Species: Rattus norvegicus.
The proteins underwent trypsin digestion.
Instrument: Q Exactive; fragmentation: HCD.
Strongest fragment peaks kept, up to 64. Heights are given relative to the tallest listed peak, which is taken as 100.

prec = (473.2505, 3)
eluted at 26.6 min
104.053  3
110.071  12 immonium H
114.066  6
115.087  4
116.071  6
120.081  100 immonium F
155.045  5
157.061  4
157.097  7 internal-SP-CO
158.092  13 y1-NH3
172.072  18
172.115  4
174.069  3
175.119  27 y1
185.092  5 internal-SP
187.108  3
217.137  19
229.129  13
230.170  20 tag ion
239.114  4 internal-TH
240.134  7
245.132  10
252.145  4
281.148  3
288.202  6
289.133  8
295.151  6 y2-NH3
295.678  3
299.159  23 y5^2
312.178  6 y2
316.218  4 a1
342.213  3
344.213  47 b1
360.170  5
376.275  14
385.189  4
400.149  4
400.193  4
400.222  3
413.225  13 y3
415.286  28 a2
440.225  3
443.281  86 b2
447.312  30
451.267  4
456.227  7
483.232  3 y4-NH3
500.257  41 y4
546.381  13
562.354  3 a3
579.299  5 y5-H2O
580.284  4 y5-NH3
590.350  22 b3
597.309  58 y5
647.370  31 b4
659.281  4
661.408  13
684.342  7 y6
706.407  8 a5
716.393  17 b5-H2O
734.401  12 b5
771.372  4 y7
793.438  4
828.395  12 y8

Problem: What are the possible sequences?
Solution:
1. (tmt)-NVFGSSPSTHR	99%